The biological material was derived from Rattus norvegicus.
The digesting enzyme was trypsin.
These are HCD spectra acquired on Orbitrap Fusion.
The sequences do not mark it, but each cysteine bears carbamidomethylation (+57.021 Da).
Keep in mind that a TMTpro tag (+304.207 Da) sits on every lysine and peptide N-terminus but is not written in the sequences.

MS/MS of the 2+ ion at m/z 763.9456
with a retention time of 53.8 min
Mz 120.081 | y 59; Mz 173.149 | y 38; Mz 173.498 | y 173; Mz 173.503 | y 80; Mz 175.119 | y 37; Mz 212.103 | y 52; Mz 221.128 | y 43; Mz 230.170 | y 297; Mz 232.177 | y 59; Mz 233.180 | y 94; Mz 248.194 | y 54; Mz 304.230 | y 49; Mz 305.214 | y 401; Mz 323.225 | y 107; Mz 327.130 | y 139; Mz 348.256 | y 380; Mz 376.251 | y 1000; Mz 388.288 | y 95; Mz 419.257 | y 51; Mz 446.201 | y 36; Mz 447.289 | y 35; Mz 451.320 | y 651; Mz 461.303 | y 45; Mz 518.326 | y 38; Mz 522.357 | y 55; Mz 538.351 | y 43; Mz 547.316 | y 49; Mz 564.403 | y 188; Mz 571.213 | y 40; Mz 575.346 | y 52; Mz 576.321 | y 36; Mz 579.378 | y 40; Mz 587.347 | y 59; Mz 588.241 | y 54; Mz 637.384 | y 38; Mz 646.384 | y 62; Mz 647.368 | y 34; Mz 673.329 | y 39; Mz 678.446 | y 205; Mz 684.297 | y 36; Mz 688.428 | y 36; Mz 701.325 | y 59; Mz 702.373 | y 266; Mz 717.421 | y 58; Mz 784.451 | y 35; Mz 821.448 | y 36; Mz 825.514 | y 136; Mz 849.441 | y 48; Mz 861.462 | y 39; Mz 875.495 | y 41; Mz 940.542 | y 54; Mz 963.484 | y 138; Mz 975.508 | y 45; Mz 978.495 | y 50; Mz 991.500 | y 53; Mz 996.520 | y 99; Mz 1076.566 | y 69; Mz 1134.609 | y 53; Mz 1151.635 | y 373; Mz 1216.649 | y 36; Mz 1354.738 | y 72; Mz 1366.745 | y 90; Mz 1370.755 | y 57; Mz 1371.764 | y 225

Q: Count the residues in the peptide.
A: Peptide length = 8 residues.

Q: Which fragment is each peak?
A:
- 451.320: y1 +K
- 564.403: y2 +L
- 678.446: y3 +N
- 825.514: y4 +F
- 940.542: y5 +D
- 1151.635: y7 +PN
- 576.321: y7^2
- 376.251: b1 +A
- 587.347: b3 +PN
- 702.373: b4 +D
- 849.441: b5 +F
- 963.484: b6 +N
- 1076.566: b7 +L
- 1134.609: y7-17
- 348.256: a1
- 821.448: a5
- 212.103: int PN
- 327.130: int PND
- 588.241: int PNDFN
- 701.325: int PNDFNL
- 120.081: imm. F
- 305.214: intact tag

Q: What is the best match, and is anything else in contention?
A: APNDFNLK, near certain, 99%